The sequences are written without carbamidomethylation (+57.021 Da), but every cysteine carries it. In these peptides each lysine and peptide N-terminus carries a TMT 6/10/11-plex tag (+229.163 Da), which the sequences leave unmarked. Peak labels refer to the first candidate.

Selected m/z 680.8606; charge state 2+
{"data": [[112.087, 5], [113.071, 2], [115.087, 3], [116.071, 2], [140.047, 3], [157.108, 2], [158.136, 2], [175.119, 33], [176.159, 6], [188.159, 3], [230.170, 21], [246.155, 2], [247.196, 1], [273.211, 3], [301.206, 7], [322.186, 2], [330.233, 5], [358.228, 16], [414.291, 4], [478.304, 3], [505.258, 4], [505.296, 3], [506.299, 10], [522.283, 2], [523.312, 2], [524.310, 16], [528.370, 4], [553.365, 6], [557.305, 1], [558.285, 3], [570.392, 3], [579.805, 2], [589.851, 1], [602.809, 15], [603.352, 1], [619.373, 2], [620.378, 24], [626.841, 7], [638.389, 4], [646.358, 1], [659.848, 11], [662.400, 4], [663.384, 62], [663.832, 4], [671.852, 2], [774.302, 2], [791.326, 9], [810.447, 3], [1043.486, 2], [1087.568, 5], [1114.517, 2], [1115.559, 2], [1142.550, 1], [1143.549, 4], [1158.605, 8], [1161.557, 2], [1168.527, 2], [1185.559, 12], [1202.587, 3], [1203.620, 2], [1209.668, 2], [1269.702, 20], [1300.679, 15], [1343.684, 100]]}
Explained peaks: y1+ at 175.119 | intact tag at 230.170 | y6+ at 791.326 | b1+ at 301.206 | b3-NH3+ at 553.365 | a7+ at 1087.568 | Imm-R-NH3 at 112.087 | b2+ at 414.291 | b7++ at 558.285 | b3+ at 570.392 | a1+ at 273.211 | b5-NH3+ at 810.447 | y8-NH3+ at 1043.486 | y1-H2O+ at 157.108 | b7+ at 1115.559 | y6-NH3+ at 774.302 | precursor-H2O++ at 671.852 | y2+ at 246.155
Potential peptides:
#1 AIRPCCQAR: firm
Modifications: only the fixed ones
Chemical formula: C52[13C]4H98N19[15N]O15S2
Theoretical neutral mass: 1359.7066 Da
Precursor mass error: -0.0 ppm
Bond coverage: 5 of 8
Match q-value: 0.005
Organism: Nematostella vectensis
Measured neutral mass: 1359.707 Da
Stretches of unproven order: P4-Q7

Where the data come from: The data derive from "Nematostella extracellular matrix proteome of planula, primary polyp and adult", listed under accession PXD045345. Source species: Nematostella vectensis. Recorded for this sample: material: decellularized mesoglea (extracellular matrix). The digestion used trypsin. Run on Q Exactive.